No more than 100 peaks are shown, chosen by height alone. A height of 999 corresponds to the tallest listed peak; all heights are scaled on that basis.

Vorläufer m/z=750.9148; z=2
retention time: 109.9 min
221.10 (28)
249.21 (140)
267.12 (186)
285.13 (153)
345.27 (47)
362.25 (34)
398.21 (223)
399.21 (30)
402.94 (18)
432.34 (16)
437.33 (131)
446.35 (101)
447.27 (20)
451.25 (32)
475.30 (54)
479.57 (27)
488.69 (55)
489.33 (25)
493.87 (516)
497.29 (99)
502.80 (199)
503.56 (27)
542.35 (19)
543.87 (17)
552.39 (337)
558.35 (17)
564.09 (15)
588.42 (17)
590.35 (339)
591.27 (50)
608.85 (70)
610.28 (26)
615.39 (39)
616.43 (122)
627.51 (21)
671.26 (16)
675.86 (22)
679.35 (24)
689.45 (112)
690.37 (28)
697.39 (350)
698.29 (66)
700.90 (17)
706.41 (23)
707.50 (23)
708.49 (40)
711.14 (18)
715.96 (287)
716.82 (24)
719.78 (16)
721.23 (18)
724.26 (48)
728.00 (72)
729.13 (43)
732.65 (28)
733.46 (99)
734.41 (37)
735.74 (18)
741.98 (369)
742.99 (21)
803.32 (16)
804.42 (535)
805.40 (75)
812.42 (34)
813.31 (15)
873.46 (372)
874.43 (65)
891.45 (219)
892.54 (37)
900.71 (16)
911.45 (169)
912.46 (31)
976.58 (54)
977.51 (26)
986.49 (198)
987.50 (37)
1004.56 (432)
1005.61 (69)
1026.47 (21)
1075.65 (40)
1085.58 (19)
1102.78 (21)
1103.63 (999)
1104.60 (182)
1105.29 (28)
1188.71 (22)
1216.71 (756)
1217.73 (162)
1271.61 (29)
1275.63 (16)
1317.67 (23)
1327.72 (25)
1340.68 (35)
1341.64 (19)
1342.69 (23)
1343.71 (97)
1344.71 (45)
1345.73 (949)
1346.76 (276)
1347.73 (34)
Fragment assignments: 1103.63: b8 | 1345.73: b10 | 1216.71: b9 | 804.42: b5 | 1004.56: b7 | 873.46: b6-H2O | 741.98: parent-H2O^2 | 697.39: y6 | 590.35: b3 | 1346.76: b10 M+1 | 398.21: y3 | 891.45: b6 | 986.49: b7-H2O | 267.12: y2-H2O | 1104.60: b8 M+1 | 911.45: y8 | 1217.73: b9 M+1 | 285.13: y2 | 689.45: b4 | 497.29: y4 | 805.40: b5 M+1 | 1005.61: b7 M+1 | 698.29: y6 M+1 | 874.43: b6-H2O M+1 | 475.30: b2 | 976.58: a7 | 591.27: b3 M+1 | 1075.65: a8 | 987.50: b7-H2O M+1 | 892.54: b6 M+1 | 812.42: y7 | 362.25: b1 | 912.46: y8 M+1 | 399.21: y3 M+1 | 690.37: b4 M+1 | 610.28: y5 | 1327.72: b10-H2O | 679.35: y6-H2O | 1188.71: a9 | 1026.47: y9 | 1085.58: b8-H2O | 813.31: y7 M+1
Assignment: (tmtpro)-GLDVDSLVIEH - near certain, 99%
Mods: a TMTpro tag on the N-terminus; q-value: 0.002; Protein's organism: Homo sapiens; Precursor neutral mass: 1499.815 Da; Stretches of unproven order: none

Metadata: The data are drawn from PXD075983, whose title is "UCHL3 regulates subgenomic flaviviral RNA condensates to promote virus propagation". Source organism: Homo sapiens. Recorded for this sample: strain: HEK293; material: streptavidin pulldown of cell lysate; extract: biotinylated proteins (BASU proximity labelling, streptavidin enrichment); mixed conditions: ZIKV sfRNA-BoxB or control RNA motif, Zika virus or mock infection. The digest was prepared with trypsin. MS2 spectra: CID, acquired on Q Exactive HF. The fragment scans are low resolution (about ±0.5 m/z).